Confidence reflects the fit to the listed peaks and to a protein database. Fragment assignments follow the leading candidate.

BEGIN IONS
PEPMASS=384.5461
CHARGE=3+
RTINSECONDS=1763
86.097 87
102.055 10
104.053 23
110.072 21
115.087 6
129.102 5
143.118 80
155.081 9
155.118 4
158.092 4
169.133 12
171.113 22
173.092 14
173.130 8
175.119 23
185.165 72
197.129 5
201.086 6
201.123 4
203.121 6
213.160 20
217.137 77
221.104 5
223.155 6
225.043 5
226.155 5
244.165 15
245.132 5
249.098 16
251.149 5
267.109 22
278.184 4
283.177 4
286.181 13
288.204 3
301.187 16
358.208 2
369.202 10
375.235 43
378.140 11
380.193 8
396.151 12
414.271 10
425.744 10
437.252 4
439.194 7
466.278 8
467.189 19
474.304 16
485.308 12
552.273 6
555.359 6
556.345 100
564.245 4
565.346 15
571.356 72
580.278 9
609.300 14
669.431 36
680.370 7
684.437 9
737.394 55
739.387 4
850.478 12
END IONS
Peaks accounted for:
  466.278 y3
  565.346 y4
  283.177 y4++
  680.370 y5
  737.394 y6
  369.202 y6++
  850.478 y7
  425.744 y7++
  171.113 b2
  129.102 y1-H2O
  143.118 a2
  86.097 imm L/I
  104.053 imm M
Match: AVMIGDVYRK (prob. 95%)
Mods: none; Monoisotopic mass: 1150.6169 Da; Backbone bonds with an ion: 6 of 9; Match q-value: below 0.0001; Protein's organism: Frankia alni; Order taken from the database: A1-V2, Y8-K10
Further peaks fit a co-eluting peptide: VLAALGPK/2 at m/z 384.75, with b2 213.160, y2 244.165, y3 301.187, y4 414.271, y5 485.308, y6 556.345, y7 669.431

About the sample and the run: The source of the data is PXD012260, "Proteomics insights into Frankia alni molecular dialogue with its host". The sample under study is from Frankia alni ACN14a. Recorded for this sample: strain: ACN14a. The proteins had been digested by trypsin. Which instrument? Q Exactive.